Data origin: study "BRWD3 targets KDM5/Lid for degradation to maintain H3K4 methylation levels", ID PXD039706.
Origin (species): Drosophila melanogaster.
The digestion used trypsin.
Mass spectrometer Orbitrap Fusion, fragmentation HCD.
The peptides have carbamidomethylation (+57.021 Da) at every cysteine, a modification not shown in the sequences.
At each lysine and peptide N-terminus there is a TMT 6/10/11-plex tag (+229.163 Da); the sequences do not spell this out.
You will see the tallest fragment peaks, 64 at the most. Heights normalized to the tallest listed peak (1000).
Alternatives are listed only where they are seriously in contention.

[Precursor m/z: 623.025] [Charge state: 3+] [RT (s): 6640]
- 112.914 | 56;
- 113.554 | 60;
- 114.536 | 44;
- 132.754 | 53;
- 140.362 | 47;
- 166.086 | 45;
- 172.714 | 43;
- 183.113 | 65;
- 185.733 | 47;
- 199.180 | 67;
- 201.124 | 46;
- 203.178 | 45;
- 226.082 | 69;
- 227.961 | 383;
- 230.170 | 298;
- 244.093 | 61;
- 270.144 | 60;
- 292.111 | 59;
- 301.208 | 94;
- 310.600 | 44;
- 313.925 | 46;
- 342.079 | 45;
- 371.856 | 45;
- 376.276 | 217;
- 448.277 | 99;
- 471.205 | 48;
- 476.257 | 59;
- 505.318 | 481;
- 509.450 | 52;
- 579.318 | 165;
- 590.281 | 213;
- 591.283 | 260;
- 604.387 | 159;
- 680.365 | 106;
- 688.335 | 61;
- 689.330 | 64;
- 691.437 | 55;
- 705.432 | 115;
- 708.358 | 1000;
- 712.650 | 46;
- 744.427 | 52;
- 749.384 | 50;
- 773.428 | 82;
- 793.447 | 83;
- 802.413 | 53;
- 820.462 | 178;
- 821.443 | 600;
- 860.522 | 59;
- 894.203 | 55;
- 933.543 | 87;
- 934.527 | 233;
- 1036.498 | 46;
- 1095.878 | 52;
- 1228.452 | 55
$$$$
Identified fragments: 183.113 TV-H2O internal, 201.124 TV internal, 230.170 intact tag, 301.208 b1, 376.276 y1, 448.277 b2, 505.318 y2, 579.318 b3, 604.387 y3, 680.365 a4, 705.432 y4, 708.358 b4, 793.447 a5, 820.462 y5, 821.443 b5, 933.543 y6, 934.527 b6
First choice: AFMEILIDTVEK, probability 99%
Calculated mass: 1866.0578 Da; Share of listed intensity explained: 60%; Bonds covered: 11 of 11; Protein match: Protein purity of essence (poe, Q9VLT5); Residues: 4434-4445; Taxon: Drosophila melanogaster; Observed mass: 1866.053 Da; Stretches of unproven order: none